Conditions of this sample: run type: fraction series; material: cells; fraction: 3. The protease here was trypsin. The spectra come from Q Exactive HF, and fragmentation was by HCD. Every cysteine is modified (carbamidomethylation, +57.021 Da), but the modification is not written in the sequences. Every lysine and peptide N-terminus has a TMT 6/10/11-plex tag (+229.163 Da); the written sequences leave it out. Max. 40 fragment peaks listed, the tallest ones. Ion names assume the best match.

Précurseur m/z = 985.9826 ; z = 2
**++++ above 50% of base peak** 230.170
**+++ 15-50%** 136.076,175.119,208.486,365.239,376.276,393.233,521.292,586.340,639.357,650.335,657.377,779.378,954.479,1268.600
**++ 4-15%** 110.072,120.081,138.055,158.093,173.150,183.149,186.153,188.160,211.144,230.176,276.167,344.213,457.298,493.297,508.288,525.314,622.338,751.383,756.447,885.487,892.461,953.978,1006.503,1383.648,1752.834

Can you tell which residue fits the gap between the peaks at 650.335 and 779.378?
The gap comes to 129.043. The residue that fits is glutamate (E), residue mass 129.043.

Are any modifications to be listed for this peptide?
Yes, namely oxidation on M13.

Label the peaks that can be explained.
120.081 is imm F, 136.076 is imm Y, 158.093 is y1-NH3, 175.119 is y1, 230.170 is whole tag, 365.239 is a1, 393.233 is b1, 493.297 is a2, 521.292 is b2, 525.314 is y5-CH4SO, 622.338 is a3, 639.357 is y6-CH4SO, 650.335 is b3, 751.383 is a4, 779.378 is b4, 892.461 is b5, 953.978 is precursor-CH4SO++, 954.479 is precursor-CH4SO++ isotope, 1006.503 is b6, 1268.600 is b8

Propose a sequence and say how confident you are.
YQEELNFDNPLGM(ox)R
Confidence: confident